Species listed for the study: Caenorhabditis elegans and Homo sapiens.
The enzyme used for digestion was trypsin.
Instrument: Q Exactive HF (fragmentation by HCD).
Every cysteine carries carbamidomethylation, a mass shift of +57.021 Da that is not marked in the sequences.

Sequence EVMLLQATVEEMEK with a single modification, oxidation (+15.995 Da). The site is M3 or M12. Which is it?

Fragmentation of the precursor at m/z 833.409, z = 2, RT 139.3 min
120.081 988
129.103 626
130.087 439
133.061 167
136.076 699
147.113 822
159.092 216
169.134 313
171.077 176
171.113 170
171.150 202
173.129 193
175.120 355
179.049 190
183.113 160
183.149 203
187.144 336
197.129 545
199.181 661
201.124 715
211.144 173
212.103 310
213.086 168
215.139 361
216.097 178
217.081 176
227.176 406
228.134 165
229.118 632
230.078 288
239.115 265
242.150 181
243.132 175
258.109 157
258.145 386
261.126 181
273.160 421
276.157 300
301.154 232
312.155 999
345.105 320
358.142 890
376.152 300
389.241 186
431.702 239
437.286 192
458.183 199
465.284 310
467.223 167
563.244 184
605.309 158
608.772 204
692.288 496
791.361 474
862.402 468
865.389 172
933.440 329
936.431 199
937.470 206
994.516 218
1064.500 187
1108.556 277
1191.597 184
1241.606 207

Assigned site M3: EVM[Oxidation]LLQATVEEMEK. The ion evidence from b3 at 376.152, y8 at 936.431 and y9 at 1064.500 matches a modified M3 and not a modification on M12.

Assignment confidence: 99%
Assigned peaks:
- y1, 147.11
- y2, 276.16
- y7, 865.39
- y8, 936.43
- y9, 1064.50
- b2, 229.12
- b3, 376.15
- y1-H2O, 129.10
- y1-NH3, 130.09
- y2-H2O, 258.15
- b3-CH4SO, 312.16
- b3-H2O, 358.14
- b11-H2O, 1241.61
- a2, 201.12